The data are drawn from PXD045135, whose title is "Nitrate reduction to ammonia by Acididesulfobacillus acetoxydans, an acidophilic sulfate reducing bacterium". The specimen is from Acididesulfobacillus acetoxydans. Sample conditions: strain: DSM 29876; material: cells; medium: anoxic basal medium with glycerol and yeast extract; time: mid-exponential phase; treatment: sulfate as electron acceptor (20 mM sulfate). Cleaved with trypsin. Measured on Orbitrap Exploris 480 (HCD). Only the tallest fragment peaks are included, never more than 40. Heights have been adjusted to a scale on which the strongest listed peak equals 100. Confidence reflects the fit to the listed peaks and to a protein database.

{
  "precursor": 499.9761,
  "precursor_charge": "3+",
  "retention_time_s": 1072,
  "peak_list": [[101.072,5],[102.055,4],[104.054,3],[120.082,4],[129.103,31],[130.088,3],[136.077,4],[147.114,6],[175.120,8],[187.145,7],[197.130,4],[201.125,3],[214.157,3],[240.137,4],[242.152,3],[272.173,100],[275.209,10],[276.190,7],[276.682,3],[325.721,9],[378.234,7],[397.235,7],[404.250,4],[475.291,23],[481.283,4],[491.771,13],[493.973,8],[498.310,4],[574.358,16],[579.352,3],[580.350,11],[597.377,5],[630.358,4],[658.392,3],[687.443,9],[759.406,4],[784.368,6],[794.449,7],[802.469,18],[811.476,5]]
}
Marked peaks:
147.114	y1+ +K
275.209	y2+ +K
404.250	y3+ +E
475.291	y4+ +A
574.358	y5+ +V
687.443	y6+ +L
802.469	y7+ +D
242.152	b2+ +QL
498.310	b4+ +KQ
597.377	b5+ +V
811.476	b7+ +VD
129.103	y1-H2O+
130.088	y1-NH3+
481.283	b4-NH3+
580.350	b5-NH3+
794.449	b7-NH3+
397.235	b7-H2O++
101.072	a1+
214.157	a2+
493.973	p-H2O+++
102.055	imm(E)
Putative peptide: QLKQVVDLVAEKK
Conf.: very high, 99%
PTMs: none | Chemical formula: C67H120N18O20 | Calculated mass: 1496.8926 Da | Precursor mass error: +9.2 ppm | Cleavages seen: 10 of 12 | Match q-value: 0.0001 | Source protein: Ribosomal silencing factor RsfS (rsfS, A0A8S0WKI3) | Organism: Acididesulfobacillus acetoxydans